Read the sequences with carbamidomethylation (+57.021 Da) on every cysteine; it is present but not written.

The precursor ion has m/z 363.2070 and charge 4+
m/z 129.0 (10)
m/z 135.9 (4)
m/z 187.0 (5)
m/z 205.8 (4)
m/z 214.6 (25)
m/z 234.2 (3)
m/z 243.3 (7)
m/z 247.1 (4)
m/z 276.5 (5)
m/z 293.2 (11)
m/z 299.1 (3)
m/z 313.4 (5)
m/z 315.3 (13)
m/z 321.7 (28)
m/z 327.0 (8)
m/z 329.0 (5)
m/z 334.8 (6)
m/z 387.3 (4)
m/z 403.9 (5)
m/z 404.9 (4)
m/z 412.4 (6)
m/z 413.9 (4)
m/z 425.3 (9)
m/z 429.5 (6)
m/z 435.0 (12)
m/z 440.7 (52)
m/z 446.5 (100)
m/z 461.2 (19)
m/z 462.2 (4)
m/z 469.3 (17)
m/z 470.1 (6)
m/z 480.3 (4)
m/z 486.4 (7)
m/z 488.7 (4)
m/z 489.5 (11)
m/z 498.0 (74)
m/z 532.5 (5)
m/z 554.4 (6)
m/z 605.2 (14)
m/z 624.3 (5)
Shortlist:
1. LKTLGNKAYGQKE | 99%
Monoisotopic mass: 1448.7987 Da | Mass error: +0.1 ppm | Share of listed intensity explained: 53% | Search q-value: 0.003 | Source protein: Probable mitochondrial import receptor subunit tom70 (tom70, O14217) | Residues: 154-166 | Protein's organism: Schizosaccharomyces pombe | Stretches of unproven order: K7-A8, G10-K12
Annotation:
immonium Y	135.9
a3	315.3
y7²⁺	412.4
b8²⁺	413.9
b12³⁺	435.0
y12³⁺	446.5
y4	461.2
y4 M+1	462.2
y8²⁺	469.3
y9²⁺	498.0
y10²⁺	554.4
y11²⁺	605.2
y5	624.3

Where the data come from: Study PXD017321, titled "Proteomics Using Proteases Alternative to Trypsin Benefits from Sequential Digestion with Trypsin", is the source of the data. organism=Schizosaccharomyces pombe OY26. Recorded for this sample: strain: oy26; material: whole cell lysate; extract: in-gel digest with GluC. The protease used was Glu-C. Fragment spectra were generated by CID and measured on LTQ Orbitrap Elite. Expect fragment mass errors of up to 0.5 m/z.